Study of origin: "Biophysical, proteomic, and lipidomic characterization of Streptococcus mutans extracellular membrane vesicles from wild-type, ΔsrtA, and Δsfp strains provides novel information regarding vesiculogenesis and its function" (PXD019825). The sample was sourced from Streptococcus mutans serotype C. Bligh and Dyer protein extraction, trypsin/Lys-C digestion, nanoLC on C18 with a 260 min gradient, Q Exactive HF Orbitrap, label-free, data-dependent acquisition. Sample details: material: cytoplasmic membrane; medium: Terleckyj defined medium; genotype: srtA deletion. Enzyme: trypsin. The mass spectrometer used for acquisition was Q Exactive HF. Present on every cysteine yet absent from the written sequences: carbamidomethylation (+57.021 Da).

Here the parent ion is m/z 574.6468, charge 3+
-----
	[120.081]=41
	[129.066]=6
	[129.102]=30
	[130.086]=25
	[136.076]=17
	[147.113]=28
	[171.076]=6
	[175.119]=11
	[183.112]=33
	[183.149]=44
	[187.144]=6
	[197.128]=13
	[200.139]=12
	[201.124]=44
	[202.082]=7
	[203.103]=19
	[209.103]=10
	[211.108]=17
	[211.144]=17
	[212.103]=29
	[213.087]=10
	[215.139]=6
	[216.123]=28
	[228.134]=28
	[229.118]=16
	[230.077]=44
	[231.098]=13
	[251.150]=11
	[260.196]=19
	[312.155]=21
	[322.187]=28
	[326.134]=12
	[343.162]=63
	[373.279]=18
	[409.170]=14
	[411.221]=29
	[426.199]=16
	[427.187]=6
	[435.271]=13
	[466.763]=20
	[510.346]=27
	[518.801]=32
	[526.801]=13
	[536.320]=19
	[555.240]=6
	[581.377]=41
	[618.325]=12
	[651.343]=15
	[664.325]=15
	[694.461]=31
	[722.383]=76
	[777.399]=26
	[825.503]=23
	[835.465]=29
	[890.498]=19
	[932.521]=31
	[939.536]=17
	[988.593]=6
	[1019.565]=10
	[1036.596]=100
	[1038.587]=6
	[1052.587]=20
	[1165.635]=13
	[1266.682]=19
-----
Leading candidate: no confident match
Measured neutral mass: 1720.919 Da